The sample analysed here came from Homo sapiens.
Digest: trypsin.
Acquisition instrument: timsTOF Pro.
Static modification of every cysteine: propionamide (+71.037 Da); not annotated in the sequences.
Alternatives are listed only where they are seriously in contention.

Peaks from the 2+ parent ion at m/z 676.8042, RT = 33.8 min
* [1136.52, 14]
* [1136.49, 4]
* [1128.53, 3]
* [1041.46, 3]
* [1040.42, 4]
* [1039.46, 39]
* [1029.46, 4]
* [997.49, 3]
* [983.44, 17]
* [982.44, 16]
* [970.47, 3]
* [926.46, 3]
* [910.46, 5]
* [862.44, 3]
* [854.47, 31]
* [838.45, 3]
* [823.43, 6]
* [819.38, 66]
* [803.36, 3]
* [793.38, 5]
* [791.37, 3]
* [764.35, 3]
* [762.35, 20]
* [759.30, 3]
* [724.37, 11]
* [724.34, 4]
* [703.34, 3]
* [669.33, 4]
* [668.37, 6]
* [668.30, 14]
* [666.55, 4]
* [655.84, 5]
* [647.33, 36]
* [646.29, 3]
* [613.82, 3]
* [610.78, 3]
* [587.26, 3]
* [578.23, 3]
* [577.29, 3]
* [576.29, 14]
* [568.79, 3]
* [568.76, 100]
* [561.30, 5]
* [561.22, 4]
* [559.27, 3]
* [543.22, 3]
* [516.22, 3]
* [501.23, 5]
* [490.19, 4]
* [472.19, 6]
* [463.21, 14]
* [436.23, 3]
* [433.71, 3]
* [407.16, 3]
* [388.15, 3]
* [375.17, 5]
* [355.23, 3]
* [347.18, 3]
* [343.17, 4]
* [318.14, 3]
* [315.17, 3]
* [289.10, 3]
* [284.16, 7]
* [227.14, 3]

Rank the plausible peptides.
DTPGYGDAINCR
Match probability: 99%

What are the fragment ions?
463.21: y3 | 576.29: y4 | 647.33: y5 | 762.35: y6 | 819.38: y7 | 982.44: y8 | 1039.46: y9 | 1136.52: y10 | 568.76: y10²⁺ | 559.27: y4-NH3 | 610.78: y11-NH3²⁺ | 759.30: b8-H2O | 318.14: internal PGY | 407.16: internal YGDA | 490.19: internal PGYGD | 983.44: y8+i

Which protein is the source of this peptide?
Septin-2 (SEPTIN2, Q15019), residues 101 to 112.

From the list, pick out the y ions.
y3, y4, y5, y6, y7, y8, y9 and y10.